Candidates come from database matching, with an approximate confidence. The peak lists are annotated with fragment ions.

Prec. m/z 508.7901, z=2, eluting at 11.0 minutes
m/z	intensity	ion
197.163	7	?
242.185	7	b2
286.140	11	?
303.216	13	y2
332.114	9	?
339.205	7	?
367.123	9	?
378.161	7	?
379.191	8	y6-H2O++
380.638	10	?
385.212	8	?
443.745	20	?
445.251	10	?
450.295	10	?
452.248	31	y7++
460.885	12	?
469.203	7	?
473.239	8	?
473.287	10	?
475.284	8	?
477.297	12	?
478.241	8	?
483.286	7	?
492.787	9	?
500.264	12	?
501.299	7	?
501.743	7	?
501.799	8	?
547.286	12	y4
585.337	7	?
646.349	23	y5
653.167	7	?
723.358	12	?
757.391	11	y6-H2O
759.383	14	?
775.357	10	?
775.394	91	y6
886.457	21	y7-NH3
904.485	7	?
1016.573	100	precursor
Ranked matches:
- IKEVDEKR [0.99]
Modifications: none
Theoretical neutral mass: 1015.5662 Da
Source protein: 3-hydroxy-3-methylglutaryl CoA synthase (CCNA_01498, A0A0H3C882)
Residues: 456-463
Species: Caulobacter vibrioides
Precursor neutral mass: 1015.566 Da
Stretches of unproven order: D5-E6, K7-R8

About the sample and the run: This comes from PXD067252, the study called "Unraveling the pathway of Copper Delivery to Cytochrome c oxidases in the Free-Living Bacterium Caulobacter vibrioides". Source species: Caulobacter vibrioides NA1000. Sample details: strain: NA1000; material: whole cells. enzyme=trypsin. The experiment used timsTOF Pro as its mass spectrometer.